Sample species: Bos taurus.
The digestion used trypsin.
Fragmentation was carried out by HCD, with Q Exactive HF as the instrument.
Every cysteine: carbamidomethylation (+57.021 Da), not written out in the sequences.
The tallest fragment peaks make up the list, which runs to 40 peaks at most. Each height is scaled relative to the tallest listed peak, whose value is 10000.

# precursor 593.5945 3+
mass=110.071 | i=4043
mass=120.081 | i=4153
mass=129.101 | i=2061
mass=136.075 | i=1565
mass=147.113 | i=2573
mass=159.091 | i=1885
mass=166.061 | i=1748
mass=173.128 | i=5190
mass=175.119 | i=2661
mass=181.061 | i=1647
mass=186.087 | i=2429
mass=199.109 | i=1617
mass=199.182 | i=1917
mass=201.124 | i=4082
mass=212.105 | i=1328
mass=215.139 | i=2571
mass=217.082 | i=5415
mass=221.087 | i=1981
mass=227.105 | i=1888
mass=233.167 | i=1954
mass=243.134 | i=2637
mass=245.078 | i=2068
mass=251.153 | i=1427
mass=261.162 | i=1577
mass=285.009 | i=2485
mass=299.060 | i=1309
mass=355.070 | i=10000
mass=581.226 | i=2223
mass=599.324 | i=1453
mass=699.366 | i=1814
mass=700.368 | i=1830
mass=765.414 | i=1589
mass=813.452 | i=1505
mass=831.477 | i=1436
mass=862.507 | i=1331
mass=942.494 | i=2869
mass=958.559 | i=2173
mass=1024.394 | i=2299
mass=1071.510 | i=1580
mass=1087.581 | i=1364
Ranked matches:
#1 DEFLLHMSEDNWDK (prob. 0.90)
PTMs: none; Elemental formula: C78H111N19O27S; Monoisotopic mass: 1777.7618 Da; Intensity explained: 27%; Cleavages seen: 4 of 13; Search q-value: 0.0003; Taxon: Bos taurus
Peaks accounted for:
y(1) 147.113
y(8) 1024.394
y(9)^2 581.226
b(2) 245.078
y(1)-H2O 129.101
a(2) 217.082
H immonium 110.071
F immonium 120.081
W immonium 159.091